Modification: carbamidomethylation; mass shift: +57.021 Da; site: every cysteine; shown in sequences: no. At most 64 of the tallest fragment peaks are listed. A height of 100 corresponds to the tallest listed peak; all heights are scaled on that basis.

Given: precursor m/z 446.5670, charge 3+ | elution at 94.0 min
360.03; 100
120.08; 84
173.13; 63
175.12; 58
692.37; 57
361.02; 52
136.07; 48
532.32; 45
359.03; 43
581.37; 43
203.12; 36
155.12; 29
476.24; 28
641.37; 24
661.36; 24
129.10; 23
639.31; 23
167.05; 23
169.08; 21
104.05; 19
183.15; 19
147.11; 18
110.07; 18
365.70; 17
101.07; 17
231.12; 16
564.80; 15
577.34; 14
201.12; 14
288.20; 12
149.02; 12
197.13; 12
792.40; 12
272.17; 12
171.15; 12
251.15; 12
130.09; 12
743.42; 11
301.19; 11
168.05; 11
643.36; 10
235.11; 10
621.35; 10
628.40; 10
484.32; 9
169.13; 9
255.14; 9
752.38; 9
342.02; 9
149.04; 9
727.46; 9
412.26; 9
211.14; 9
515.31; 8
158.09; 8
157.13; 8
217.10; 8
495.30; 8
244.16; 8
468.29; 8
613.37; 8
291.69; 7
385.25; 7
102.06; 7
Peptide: VVGAMQLYSVDR [fairly high]
Modifications: none | Chemical formula: C58H96N16O18S | Share of listed intensity explained: 17% | Bond coverage: 4 of 11 | Neutral mass: 1336.679 Da | Stretches of unproven order: V1-Q6, S9-D11
Fragment matches:
y1: 175.12
immonium Y: 136.07
y4: 476.24
y5: 639.31
immonium M: 104.05
immonium Q: 101.07
a2: 171.15
y6: 752.38
y1-NH3: 158.09
Apparently also in the isolation window: RALATQLPVIPR (3+), giving y2 272.17, y3 385.25, b4 412.26, y4 484.32, y5 581.37, b6 641.37

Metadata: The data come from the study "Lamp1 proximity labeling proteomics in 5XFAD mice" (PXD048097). Sample: Mus musculus. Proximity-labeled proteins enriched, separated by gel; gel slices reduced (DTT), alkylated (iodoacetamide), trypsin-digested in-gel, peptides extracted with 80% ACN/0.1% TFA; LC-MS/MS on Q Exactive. Conditions of this sample: treatment: proximity labeling with Lamp1 bait. Cleavage enzyme: trypsin. The spectra come from Q Exactive, and fragmentation was by HCD.